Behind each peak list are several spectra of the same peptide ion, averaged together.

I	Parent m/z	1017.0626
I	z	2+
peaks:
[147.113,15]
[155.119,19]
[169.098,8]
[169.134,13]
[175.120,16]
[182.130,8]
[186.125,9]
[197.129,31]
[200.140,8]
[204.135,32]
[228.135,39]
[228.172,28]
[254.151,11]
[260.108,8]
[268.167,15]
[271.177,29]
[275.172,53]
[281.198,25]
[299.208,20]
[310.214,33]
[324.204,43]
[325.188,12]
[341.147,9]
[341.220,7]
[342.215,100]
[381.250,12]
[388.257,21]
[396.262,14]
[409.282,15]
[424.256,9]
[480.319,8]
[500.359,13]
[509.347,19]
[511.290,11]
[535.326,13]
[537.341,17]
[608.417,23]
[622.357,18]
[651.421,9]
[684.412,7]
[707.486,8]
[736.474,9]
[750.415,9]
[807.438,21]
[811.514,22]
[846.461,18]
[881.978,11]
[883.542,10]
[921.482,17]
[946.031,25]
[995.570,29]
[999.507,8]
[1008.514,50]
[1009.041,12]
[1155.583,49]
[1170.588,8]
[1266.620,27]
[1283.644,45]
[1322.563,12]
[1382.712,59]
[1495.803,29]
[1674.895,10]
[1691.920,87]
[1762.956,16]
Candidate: (carb)-VKAPVIVQFSNGGASFIAGK (0.65); or VK(carb)APVIVQFSNGGASFIAGK (0.35)
Positional isomers that this scan does not fully resolve.
From protein: Fructose-bisphosphate aldolase class 2 (fbaA, P0AB71)
Protein positions: 53-72
Taxon: Escherichia coli
Marked peaks, assuming the first: y1 147.113, int. AP 169.098, int. PV-CO 169.134, y2-H2O 186.125, int. PV 197.129, int. KA 200.140, y2 204.135, int. VQ 228.135, b2-NH3 254.151, int. APV 268.167, b2 271.177, y3 275.172, int. PVI 310.214, b3-H2O 324.204, b3-NH3 325.188, int. IVQ 341.220, b3 342.215, int. APVI 381.250, y4 388.257, int. KAPV 396.262, int. PVIV 409.282, y5 535.326, int. PVIVQ 537.341, y6 622.357, b6 651.421, int. PVIVQF 684.412, y8 750.415, y9 807.438, y17^2 846.461, y18^2 881.978, y10 921.482, y19^2 946.031, y11 1008.514, y12 1155.583, y13-NH3 1266.620, y13 1283.644, y14 1382.712, y15 1495.803, y17-NH3 1674.895, y17 1691.920, y18 1762.956

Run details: Taxonomy: Escherichia coli. Fragmentation mode: HCD.